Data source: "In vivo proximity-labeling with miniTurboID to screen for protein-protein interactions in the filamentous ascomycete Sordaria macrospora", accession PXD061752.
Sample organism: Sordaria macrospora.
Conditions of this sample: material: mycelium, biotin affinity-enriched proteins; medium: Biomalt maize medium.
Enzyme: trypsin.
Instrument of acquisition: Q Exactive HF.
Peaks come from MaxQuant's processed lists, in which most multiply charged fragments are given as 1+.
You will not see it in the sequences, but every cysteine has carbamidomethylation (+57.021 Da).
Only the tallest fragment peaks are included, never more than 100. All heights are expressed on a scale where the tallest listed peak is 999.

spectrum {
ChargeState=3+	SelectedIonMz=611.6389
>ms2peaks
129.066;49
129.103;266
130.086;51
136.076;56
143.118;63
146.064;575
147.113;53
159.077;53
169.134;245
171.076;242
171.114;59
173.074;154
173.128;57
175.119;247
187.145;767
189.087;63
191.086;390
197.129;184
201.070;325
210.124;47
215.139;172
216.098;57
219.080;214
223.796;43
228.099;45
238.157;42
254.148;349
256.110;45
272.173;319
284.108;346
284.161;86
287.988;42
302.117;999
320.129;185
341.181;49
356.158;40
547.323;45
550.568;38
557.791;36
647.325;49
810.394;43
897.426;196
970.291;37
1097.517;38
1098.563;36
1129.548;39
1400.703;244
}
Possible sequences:
1) MSTLGASASISGNNNRPR (0.90)
Bond coverage: 6 of 17 | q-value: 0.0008 | Protein: Rho-GTPase-activating protein 8 (SMACR_06590, A0A8S9A0T3) | Protein positions: 675-692 | Observed mass: 1831.895 Da
Peak labels: 175.119 = y1 | 272.173 = y2 | 557.791 = y10^2 | 1400.703 = y14 | 219.080 = b2 | 320.129 = b3 | 810.394 = y7-17 | 897.426 = y8-17 | 201.070 = b2-18 | 302.117 = b3-18 | 191.086 = a2 | 129.066 = int(GA) | 143.118 = int(LG-28) | 159.077 = int(AS) | 171.076 = int(ST-18) | 171.114 = int(LG) | 187.145 = int(TL-28) | 189.087 = int(ST) | 197.129 = int(TL-18) | 215.139 = int(TL) | 216.098 = int(GAS)